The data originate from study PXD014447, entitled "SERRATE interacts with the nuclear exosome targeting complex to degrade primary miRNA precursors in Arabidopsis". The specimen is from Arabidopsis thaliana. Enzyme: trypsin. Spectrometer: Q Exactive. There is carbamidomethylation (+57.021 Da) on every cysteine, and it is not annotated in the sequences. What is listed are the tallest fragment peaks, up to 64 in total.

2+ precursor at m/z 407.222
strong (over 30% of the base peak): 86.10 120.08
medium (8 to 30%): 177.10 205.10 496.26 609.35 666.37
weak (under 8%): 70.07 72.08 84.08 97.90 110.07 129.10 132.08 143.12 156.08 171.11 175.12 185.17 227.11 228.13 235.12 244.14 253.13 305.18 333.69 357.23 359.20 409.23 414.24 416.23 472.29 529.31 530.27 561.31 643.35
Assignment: FGLFAMK 75%
Measured neutral mass: 812.429 Da
Interpreted peaks:
120.08 imm. F
86.10 imm. L/I
666.37 y6
496.26 y4
205.10 b2
609.35 y5
177.10 a2
305.18 y5(2+)
143.12 int GL-CO
333.69 y6(2+)
171.11 int GL
129.10 y1-H2O
84.08 imm. K-NH3